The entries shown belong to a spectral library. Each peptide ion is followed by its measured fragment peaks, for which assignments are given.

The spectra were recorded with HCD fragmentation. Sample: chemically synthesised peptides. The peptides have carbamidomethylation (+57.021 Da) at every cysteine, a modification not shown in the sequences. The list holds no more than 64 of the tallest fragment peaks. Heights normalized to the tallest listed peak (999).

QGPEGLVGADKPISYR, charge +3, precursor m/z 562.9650
120.0810 90
129.1024 294
130.0861 35
133.0432 52
136.0758 160 imm. Y
140.0704 47
143.1182 63 GL-CO internal
147.1131 81
171.1129 58 GL internal
175.1196 39 y1
223.0744 51
226.1190 43
227.1024 98 PE internal
244.1283 41 DK internal
253.1549 164
266.1129 79 b3-NH3
284.1234 81 GPE internal
303.1324 43
310.1761 127
318.1794 101 y5++
382.2274 63 y6++
388.2221 40
416.2191 66
425.2119 41 y3
434.1647 37
452.1784 119 b5-NH3
488.2508 41
495.2711 106
501.2727 214 y14+++
503.7704 274 y9++
544.3024 44 y10-H2O++
550.9592 39
553.3054 321 y10++
554.2727 42
556.9626 999 precursor-H2O+++
565.2645 64 b6-NH3
597.7870 37
598.2981 68
609.8476 110 y11++
635.3516 390 y5
638.3569 452 y12++
663.3500 49 b7-H2O
677.8043 64
693.8717 86 y13-H2O++
694.3851 49
701.3687 34
702.8788 71 y13++
720.3704 41 b8-H2O
729.3758 35
750.8453 37
751.4091 161 y14++
754.3885 89
757.8107 50
757.9210 41
758.3010 74
763.4489 48 y6
779.9172 89 y15++
786.3297 214
786.8310 228
878.4687 35 y7
883.4392 58
906.4313 63 b10-H2O
1006.5394 67 y9
1047.4966 39
Match probability: 99%

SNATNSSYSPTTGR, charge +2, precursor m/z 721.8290
157.0610 92
173.0924 57 AT internal
174.0872 59 a2
175.1188 54 y1
185.0554 77 b2-NH3
202.0822 999 b2
216.0979 52 TN internal
228.0979 39
232.1403 122 y2
255.1083 54 b3-H2O
256.0925 105 b3-NH3
269.1243 59 NAT-H2O internal
273.1193 502 b3
287.1339 60 NAT internal
303.1297 44 TNS internal
311.1362 77
328.1628 43
329.1452 96
333.1875 78 y3
339.1301 118
356.1561 170 b4-H2O
357.1390 109 b4-NH3
374.1660 159 b4
408.1533 47
425.1806 56
426.1648 49
434.2338 61 y4
436.1492 36
453.1739 88
454.1596 37
470.2012 68 b5-H2O
471.1875 45 b5-NH3
488.2093 36 b5
514.2617 70 y5-NH3
523.1797 51
531.2888 816 y5
540.2062 76
557.2331 34 b6-H2O
558.2191 48 b6-NH3
575.2440 39 b6
576.7683 34 y11-H2O++
592.2027 34
601.2975 44 y6-NH3
603.7774 35
609.2277 36
612.2867 44 y12-H2O++
618.3209 837 y6
627.2374 36
704.3123 36
712.8341 34
781.3840 732 y7
850.4058 37 y8-H2O
868.4158 776 y8
919.4271 36
937.4342 79 y9-H2O
955.4483 849 y9
1051.4780 64 y10-H2O
1052.4678 165 y10-NH3
1069.4917 851 y10
1152.5425 66
1153.5081 105 y11-NH3
1170.5371 556 y11
1224.5579 39 y12-NH3
1241.5802 173 y12
Match probability: 99%

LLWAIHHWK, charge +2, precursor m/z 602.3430
110.0714 64 imm. H
129.1023 85 y1-H2O
130.0652 47
130.0864 63 y1-NH3
132.0809 37
141.1022 52
147.1128 116 y1
159.0918 985 imm. W
199.1805 999 a2
227.1754 384 b2
230.1284 80 WA-CO internal
242.1501 86
243.1573 50
244.0929 61
245.0727 41
258.1240 157 WA internal
262.1034 98
272.1758 64 LW-CO internal
275.1249 220 HH internal
288.1714 39
296.1506 50 HW-CO internal
300.1702 83 LW internal
322.1866 50 AIH internal
324.1454 169 HW internal
333.1918 283 y2
342.2029 42
360.7027 44 y5++
368.2345 34
371.2084 109 LWA internal
375.1866 35
376.1900 51
388.2095 109 IHH internal
396.2183 78 y6++
413.2538 166 b3
431.2510 62
443.1905 38
452.2409 50 y3-H2O
459.2464 140 AIHH internal
461.2032 58 HHW internal
470.2513 490 y3
471.7383 36
480.2622 86
480.7459 316 y7-NH3++
484.2922 209 b4
489.2595 739 y7++
508.2672 111 WAIH internal
545.8008 257 y8++
589.2992 49 y4-H2O
593.3498 38
607.3101 422 y4
617.3303 154
645.3256 304
720.3935 338 y5
734.4345 78 b6
758.4063 44
791.4312 705 y6
803.4097 53
831.4055 132
843.5045 41 a7
849.4222 58
871.4951 74 b7
959.4988 51
977.5104 829 y7
1090.5941 66 y8
Match probability: 99%

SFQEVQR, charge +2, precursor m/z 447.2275
101.0712 113 imm. Q
102.0548 46 imm. E
110.0713 66
112.0868 35 imm. R-NH3
116.0708 40
120.0809 364 imm. F
128.1066 24
129.1025 211
130.0862 54
133.0433 38
136.0761 95
147.1128 65
158.0925 58 y1-NH3
162.0908 109
165.1015 29
167.0815 24
169.1338 30
173.1284 866
175.1189 410 y1
183.1127 26
195.0768 24
197.1287 33
201.1230 72
207.1128 999 a2
215.1390 40
228.1338 62 VQ internal
233.1316 75
235.1085 59 b2
240.0971 37 QE-H2O internal
240.1340 29
241.0812 41
258.1078 68 QE internal
258.1410 33
261.1261 31
269.1241 49
272.1736 24
274.1853 35
275.2087 29
286.1502 153 y2-NH3
303.1772 118 y2
311.0985 48
312.1643 30
321.1714 122 y5-H2O++
329.1073 27
333.0867 27
339.1660 58 QEV-H2O internal
357.1769 48 QEV internal
360.6552 41
361.2206 51
368.1930 25
385.2205 32 y3-NH3
402.2457 220 y3
430.2437 24
467.2235 26
504.2224 25
513.2791 38 y4-H2O
521.2493 276
531.2886 290 y4
636.2755 57
641.3410 79 y5-H2O
642.3204 250 y5-NH3
659.3477 442 y5
693.2980 618
720.3113 29
Match probability: 99%